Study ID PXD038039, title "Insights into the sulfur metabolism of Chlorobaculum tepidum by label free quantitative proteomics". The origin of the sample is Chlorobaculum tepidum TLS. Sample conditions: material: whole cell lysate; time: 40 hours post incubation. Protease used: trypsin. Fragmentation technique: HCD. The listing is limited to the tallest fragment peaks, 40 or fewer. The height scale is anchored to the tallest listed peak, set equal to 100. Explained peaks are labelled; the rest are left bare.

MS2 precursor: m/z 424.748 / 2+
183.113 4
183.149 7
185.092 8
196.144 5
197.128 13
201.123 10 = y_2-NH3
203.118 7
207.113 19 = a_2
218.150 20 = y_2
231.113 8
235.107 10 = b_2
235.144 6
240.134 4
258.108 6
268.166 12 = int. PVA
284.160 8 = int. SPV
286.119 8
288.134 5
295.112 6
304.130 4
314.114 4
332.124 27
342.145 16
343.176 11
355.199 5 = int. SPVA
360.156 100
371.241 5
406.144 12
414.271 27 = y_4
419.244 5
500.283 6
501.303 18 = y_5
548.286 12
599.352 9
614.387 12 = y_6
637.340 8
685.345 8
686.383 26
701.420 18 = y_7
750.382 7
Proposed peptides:
1. FSLSPVAK | high
Explained intensity: 31%
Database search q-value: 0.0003
Measured neutral mass: 847.481 Da
Order taken from the database: P5-V6, A7-K8